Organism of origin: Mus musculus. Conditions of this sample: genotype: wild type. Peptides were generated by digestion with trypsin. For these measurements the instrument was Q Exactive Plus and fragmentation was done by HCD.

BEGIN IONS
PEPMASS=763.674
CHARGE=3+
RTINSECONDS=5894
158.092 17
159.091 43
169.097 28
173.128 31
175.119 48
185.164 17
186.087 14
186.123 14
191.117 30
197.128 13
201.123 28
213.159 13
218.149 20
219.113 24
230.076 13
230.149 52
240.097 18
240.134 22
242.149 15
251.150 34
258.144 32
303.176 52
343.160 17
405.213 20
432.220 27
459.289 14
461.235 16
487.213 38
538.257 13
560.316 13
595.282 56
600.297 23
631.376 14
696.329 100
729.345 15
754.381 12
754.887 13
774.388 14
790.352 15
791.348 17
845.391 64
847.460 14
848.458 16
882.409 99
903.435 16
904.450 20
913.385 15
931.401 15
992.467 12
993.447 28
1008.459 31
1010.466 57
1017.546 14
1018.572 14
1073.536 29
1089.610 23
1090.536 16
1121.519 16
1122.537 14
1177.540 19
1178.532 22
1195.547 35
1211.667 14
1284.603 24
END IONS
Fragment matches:
y1 +R: 175.119
y2 +Q: 303.176
y3 +E: 432.220
y4 +Y: 595.282
y5 +T: 696.329
y6 +W: 882.409
y7 +Q: 1010.466
y9 +GQ: 1195.547
b2 +(cam)-TV: 258.144
b4 +ND: 487.213
b5 +L: 600.297
b6 +E: 729.345
b8 +DS: 931.401
y1-17: 158.092
y7-17: 993.447
y9-18: 1177.540
b2-18: 240.134
b8-18: 913.385
a2: 230.149
int. GQ: 186.087
int. ND: 230.076
int. NDL: 343.160
imm. W: 159.091
Peptide matches:
1) (cam)-TVNDLEDSYGQQWTYEQR, 70%
2) something else, 30%
Precursor neutral mass: 2288.000 Da